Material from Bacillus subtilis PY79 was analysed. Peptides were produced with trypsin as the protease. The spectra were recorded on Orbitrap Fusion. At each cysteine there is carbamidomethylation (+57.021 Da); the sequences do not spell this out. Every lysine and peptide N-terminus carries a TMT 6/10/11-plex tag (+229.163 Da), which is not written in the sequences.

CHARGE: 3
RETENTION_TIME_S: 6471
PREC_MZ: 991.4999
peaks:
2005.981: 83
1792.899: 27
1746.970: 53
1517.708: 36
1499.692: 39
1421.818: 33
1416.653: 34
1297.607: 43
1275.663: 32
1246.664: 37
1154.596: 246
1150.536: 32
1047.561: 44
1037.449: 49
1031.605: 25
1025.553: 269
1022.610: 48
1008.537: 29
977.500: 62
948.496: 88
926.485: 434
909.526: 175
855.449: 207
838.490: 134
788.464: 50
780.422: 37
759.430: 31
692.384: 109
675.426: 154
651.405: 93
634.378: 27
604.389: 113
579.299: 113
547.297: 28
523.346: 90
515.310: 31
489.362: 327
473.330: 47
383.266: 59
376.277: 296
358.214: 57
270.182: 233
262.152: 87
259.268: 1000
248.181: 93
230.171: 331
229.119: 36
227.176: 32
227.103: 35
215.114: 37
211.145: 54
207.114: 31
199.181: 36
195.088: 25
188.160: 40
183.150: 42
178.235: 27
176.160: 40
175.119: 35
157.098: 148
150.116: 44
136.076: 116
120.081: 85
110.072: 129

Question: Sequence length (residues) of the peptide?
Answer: It contains 22 residues.

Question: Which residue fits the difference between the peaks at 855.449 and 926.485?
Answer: The step is 71.036; alanine (A) has residue mass 71.037 and matches it.

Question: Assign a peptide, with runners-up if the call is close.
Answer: FSDLYAVEMEAAAVAQVCHQFK
Probability correct: 0.90

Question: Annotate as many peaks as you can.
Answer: 926.485 b(6), 230.171 tag ion, 376.277 y(1), 1025.553 b(7), 1154.596 b(8), 855.449 b(5), 110.072 Imm-H, 136.076 Imm-Y, 579.299 b(3), 692.384 b(4), 651.405 y(3), 523.346 y(2), 948.496 y(5), 120.081 Imm-F, 788.464 y(4), 1047.561 y(6), 1246.664 y(8), 634.378 y(3)-NH3

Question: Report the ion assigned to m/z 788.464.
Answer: The signal at m/z 788.464 is annotated y(4): the last 4 residues (HQFK), charge 1+.